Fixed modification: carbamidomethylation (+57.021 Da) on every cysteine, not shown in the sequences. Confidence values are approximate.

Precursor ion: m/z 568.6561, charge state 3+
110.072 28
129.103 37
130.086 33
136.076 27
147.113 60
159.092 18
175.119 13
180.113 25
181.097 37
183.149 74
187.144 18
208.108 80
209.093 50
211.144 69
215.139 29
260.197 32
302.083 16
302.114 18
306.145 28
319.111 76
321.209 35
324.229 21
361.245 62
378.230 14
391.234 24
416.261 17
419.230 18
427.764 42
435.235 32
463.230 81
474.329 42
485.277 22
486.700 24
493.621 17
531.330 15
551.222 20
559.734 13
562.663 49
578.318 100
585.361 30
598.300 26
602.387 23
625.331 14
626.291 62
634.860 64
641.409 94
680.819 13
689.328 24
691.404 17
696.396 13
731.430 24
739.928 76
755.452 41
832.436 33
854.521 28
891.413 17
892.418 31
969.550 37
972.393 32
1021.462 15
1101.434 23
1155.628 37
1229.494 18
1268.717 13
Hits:
1. QPPLIWDVNPKQIR	0.99
Precursor error: -3.2 ppm
Explained intensity: 50%
Taxon: Homo sapiens
Interpreted peaks:
| m/z | ion |
|---|---|
| 159.09 | Imm-W |
| 175.12 | y_1 |
| 183.15 | internal PL-CO |
| 208.11 | b_2-H2O |
| 209.09 | b_2-NH3 |
| 211.14 | internal PL |
| 302.11 | internal WD |
| 306.15 | b_3-NH3 |
| 321.21 | y_5²⁺ |
| 324.23 | internal PLI |
| 378.23 | y_6²⁺ |
| 416.26 | y_3 |
| 419.23 | b_4-NH3 |
| 427.76 | y_7²⁺ |
| 485.28 | y_8²⁺ |
| 493.62 | y_12³⁺ |
| 531.33 | b_5-H2O |
| 578.32 | y_9²⁺ |
| 625.33 | internal PLIWD |
| 634.86 | y_10²⁺ |
| 641.41 | y_5 |
| 691.40 | y_11²⁺ |
| 739.93 | y_12²⁺ |
| 755.45 | y_6 |
| 832.44 | b_7-H2O |
| 854.52 | y_7 |
| 969.55 | y_8 |
| 1155.63 | y_9 |
| 1268.72 | y_10 |

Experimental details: The sample was obtained from Homo sapiens. Protease: trypsin. Peptide fragmentation: HCD.